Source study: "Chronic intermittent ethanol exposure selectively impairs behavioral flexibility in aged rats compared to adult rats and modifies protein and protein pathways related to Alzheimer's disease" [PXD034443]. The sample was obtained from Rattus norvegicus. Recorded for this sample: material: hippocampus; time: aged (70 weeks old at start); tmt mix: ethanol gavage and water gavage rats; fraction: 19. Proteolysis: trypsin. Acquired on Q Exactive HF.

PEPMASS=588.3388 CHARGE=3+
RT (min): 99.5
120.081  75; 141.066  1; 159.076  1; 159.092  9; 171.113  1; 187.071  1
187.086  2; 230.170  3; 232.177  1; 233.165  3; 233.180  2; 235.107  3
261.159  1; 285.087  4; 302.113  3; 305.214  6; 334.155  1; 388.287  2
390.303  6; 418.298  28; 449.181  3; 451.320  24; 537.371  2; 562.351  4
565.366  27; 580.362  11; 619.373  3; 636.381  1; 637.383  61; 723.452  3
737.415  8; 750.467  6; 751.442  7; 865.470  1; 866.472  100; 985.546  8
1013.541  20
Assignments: y1 451.320 | y2 580.362 | y3 637.383 | y4 750.467 | b1 418.298 | b2 565.366 | b3 751.442 | b4 866.472 | b5 1013.541 | y2-18 562.351 | y3-18 619.373 | a1 390.303 | a2 537.371 | a3 723.452 | a5 985.546 | GE-28 internal 159.076 | LG internal 171.113 | GE internal 187.071 | FL-28 internal 233.165 | FL internal 261.159 | WD internal 302.113 | FW internal 334.155 | FWD internal 449.181 | immonium F 120.081 | immonium W 159.092 | intact tag 305.214
Peptide call: (+304.21)-IFWDFLGEK(+304.21) [almost certain, 99%]
Mass error: -0.3 ppm
Bond coverage: 8 of 8
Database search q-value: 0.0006
Protein match: Testis expressed 2 (Tex2, G3V9L1)
Species: Rattus norvegicus
Order not fixed by the main ion series: none